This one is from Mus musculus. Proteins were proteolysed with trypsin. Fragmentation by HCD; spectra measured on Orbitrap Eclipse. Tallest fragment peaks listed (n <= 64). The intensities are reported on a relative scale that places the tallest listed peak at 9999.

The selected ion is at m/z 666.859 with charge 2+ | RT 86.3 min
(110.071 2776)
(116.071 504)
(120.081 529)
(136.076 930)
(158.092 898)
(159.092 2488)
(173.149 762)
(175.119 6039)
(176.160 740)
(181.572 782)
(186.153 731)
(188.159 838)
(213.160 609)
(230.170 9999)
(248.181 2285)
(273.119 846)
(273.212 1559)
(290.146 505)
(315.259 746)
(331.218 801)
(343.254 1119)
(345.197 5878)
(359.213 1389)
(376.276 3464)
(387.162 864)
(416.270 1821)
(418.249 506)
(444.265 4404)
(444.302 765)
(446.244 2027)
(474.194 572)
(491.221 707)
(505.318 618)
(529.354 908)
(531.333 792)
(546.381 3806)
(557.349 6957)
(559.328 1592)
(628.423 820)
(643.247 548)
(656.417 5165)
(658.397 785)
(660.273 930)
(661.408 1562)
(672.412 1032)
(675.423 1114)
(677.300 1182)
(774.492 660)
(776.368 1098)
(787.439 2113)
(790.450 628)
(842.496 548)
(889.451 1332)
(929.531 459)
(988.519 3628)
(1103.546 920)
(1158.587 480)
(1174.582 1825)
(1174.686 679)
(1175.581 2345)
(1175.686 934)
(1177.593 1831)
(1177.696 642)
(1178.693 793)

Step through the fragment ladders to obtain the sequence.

Precursor neutral mass is 1331.703 Da (m/z 666.859, charge state 2+).

Beginning at water plus a proton (19.018), read the y ions from the C-terminus:
y1 175.119: +156.101 = R
y2 290.146: +115.027 = D
y4 491.221: +201.075 = a gap consistent with N + S
y5 677.300: +186.079 = W
y6 776.368: +99.068 = V
y7 889.451: +113.083 = L/I
y8 988.519: +99.068 = V
Whole peptide (MH+) minus the last y ion: 344.19 = D with the terminal +229.16

The b ladder begins at 1.007 (a proton) and is read from the N-terminus:
b1 345.197: +344.190 = D with the terminal +229.16
b2 444.265: +99.068 = V
b3 557.349: +113.084 = L/I
b4 656.417: +99.068 = V
b5 842.496: +186.079 = W
b6 929.531: +87.035 = S
MH+ less water exceeds the last b ion by 385.17, corresponding to an open gap

The complement of y 290.146 lies 114.04 from b 929.531: N

So the match is [TMT6plex]-DVLVWSNDR, and its mass works out to 1331.704 Da. These steps cannot tell L from I.

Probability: 0.99
Peak identities: 230.170 [whole tag], 557.349 [b3], 175.119 [y1], 345.197 [b1], 656.417 [b4], 444.265 [b2], 988.519 [y8], 159.092 [imm(W)], 416.270 [a2], 889.451 [y7], 677.300 [y5], 776.368 [y6], 660.273 [y5-NH3], 529.354 [a3], 158.092 [y1-NH3], 387.162 [y3-NH3], 273.119 [y2-NH3], 628.423 [a4], 491.221 [y4], 213.160 [int VL], 474.194 [y4-NH3], 842.496 [b5], 290.146 [y2], 929.531 [b6]
Apparently also in the isolation window: [TMT6plex]-ESLIDGIK[TMT6plex] (2+), giving 376.276 [y1], 446.244 [b2], 546.381 [y3], 559.328 [b3], 661.408 [y4], 672.412 [b4], 774.492 [y5], 787.439 [b5]